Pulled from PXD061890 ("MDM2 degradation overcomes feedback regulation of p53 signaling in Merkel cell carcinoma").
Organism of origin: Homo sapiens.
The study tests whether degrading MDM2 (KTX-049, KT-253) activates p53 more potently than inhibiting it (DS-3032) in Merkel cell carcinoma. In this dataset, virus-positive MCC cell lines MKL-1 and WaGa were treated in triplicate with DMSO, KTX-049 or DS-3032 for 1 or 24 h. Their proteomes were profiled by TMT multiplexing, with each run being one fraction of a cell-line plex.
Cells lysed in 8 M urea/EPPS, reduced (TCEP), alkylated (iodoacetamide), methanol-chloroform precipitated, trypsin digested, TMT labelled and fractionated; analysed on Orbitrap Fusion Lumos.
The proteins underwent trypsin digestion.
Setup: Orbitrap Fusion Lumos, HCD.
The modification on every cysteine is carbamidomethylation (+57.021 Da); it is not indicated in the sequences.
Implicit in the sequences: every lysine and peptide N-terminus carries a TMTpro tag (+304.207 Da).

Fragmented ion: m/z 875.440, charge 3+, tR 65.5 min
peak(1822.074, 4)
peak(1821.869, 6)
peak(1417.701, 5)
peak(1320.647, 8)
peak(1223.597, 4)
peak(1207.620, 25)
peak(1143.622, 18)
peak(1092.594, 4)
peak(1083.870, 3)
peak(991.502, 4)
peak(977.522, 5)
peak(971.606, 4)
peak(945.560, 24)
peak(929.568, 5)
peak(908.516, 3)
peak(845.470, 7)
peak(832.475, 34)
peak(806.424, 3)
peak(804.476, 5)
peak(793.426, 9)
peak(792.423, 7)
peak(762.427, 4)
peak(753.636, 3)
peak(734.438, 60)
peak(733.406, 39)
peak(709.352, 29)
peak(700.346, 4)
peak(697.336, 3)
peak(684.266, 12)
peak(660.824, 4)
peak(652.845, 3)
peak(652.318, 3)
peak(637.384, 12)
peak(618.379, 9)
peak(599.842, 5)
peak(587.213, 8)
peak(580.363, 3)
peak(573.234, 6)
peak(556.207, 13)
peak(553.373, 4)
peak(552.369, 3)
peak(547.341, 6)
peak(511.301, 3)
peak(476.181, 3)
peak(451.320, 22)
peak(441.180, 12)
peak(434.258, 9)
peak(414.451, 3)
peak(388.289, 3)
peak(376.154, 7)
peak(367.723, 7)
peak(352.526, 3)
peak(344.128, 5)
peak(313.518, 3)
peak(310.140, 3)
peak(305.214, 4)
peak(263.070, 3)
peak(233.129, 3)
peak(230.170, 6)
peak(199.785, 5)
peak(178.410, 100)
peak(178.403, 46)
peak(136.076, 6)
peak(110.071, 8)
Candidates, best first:
1) ELADVLM(ox)DPPMDDQPGEK	99%
Modifications: oxidation on M7 | Formula: C100[13C]14H184N22[15N]4O39S2 | Monoisotopic mass: 2623.3007 Da | Matched intensity: 60% | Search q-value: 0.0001 | Protein's organism: Homo sapiens | Observed mass: 2623.298 Da | Residues the ladder does not order: M11-D12, D13-Q14
Annotated peaks: 451.320 -> y1 | 580.363 -> y2 | 637.384 -> y3 | 734.438 -> y4 | 367.723 -> y4++ | 977.522 -> y6 | 1223.597 -> y8 | 1320.647 -> y9 | 660.824 -> y9++ | 1417.701 -> y10 | 709.352 -> y10++ | 434.258 -> b1 | 547.341 -> b2 | 618.379 -> b3 | 733.406 -> b4 | 832.475 -> b5 | 945.560 -> b6 | 1092.594 -> b7 | 1207.620 -> b8 | 845.470 -> y5-NH3 | 652.318 -> y9-NH3++ | 700.346 -> y10-H2O++ | 1143.622 -> b8-CH4SO | 804.476 -> a5 | 263.070 -> int M(ox)D | 310.140 -> int DPP | 344.128 -> int PMD | 376.154 -> int LM(ox)D | 441.180 -> int DPPM | 556.207 -> int PPMDD | 587.213 -> int PMDDQ | 684.266 -> int PPMDDQ | 305.214 -> cleaved tag